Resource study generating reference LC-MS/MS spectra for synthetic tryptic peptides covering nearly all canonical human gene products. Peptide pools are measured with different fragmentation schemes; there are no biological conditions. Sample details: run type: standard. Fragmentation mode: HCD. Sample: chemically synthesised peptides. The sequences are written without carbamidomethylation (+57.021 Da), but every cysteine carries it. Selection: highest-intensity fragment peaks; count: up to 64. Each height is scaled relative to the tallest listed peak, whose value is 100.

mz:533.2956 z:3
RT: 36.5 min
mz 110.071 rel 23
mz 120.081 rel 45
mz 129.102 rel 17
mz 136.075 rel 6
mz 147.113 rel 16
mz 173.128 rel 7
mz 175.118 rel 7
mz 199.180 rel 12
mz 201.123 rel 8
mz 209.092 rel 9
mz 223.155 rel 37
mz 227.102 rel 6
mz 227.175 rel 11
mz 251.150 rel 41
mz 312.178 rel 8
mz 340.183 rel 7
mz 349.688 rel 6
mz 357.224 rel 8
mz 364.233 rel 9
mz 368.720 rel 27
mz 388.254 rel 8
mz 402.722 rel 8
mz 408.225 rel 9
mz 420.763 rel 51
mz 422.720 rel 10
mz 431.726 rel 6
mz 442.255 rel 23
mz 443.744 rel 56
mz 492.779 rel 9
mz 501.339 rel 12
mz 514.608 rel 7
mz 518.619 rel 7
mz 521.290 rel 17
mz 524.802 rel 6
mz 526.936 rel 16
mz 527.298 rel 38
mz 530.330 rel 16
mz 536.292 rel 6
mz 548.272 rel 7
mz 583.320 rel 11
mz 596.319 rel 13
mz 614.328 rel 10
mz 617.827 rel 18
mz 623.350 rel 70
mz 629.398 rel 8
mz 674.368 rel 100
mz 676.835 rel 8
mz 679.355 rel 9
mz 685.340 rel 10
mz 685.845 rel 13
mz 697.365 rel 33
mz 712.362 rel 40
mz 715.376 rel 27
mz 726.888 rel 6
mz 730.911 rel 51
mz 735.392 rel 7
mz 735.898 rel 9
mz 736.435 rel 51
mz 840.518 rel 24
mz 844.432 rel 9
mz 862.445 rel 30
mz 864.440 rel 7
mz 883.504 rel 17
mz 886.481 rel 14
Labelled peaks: y11²⁺ at 674.368, y5 at 623.350, y12²⁺ at 730.911, y6 at 736.435, imm(F) at 120.081, b2 at 251.150, b4 at 527.298, a2 at 223.155, b6-H2O at 697.365, b7 at 862.445, y6²⁺ at 368.720, b6 at 715.376, y7²⁺ at 442.255, imm(H) at 110.071, y10²⁺ at 617.827, y1-H2O at 129.102, y7 at 883.504, y1 at 147.113, b5-H2O at 596.319, int II-CO at 199.180, int II at 227.175, b7-H2O²⁺ at 422.720, b5 at 614.328, b7-H2O at 844.432, y8²⁺ at 492.779, b3 at 364.233, y3 at 408.225, int LS at 201.123, y5²⁺ at 312.178, int LS-CO at 173.128, imm(Y) at 136.075, y9²⁺ at 536.292, b7²⁺ at 431.726
Match: HIIYSTFLSKNFK [99%]
PTMs: none
Chemical formula: C77H116N18O19
Intensity explained: 65%
Bonds covered: 10 of 12
Measured neutral mass: 1596.865 Da
Probably co-isolated: RSLPEEPCVLEIR/3 at m/z 533.28, with y1 at 175.118, b3 at 357.224, y4 at 530.330, b5 at 583.320, y5 at 629.398, b6 at 712.362, y7 at 886.481